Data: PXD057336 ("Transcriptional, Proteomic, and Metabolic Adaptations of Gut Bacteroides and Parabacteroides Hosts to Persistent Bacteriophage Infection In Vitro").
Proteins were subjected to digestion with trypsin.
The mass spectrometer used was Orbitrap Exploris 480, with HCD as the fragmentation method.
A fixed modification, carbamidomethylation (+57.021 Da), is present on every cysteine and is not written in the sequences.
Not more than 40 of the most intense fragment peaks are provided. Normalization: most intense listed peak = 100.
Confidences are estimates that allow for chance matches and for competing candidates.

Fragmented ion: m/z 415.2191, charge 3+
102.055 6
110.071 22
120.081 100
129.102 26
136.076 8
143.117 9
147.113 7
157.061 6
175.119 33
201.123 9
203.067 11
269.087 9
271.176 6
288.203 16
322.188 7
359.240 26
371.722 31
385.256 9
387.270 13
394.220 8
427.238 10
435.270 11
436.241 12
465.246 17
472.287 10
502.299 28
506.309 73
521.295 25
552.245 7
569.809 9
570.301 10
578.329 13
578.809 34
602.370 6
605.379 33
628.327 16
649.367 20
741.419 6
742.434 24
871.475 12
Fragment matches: [(110.071, "imm H"), (120.081, "imm F"), (175.119, "y1"), (203.067, "b2"), (271.176, "y2-NH3"), (288.203, "y2"), (435.270, "y3"), (506.309, "y4"), (521.295, "y9^2")]
Likeliest peptide: DSGHILDAFLR 95%
Elemental formula: C55H86N16O17
Monoisotopic mass: 1242.6357 Da
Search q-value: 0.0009
From protein: Uncharacterized protein (Q8G9E0)
Protein positions: 241-251